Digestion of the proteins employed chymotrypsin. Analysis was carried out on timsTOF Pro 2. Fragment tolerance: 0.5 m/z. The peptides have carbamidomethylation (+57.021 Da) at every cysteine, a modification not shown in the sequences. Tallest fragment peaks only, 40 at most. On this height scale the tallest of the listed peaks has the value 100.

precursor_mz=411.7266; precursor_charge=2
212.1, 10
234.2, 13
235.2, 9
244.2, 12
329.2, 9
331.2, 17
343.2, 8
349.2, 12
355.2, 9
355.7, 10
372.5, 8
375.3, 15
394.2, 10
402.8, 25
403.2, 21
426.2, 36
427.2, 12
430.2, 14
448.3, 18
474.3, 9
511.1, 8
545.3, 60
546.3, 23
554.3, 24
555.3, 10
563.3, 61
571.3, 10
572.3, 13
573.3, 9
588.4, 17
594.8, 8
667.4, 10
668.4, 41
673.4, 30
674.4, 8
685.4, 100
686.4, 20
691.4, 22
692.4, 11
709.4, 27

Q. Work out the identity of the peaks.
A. 375.3 y3, 474.3 y4, 588.4 y5, 685.4 y6, 343.2 y6(2+), 235.2 b2, 349.2 b3, 448.3 b4, 563.3 b5, 691.4 b6, 571.3 y5-17, 667.4 y6-18, 668.4 y6-17, 331.2 b3-18, 430.2 b4-18, 545.3 b5-18, 673.4 b6-18, 402.8 p-18(2+), 686.4 y6+i, 692.4 b6+i

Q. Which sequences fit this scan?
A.
1. HPNVDKL 0.99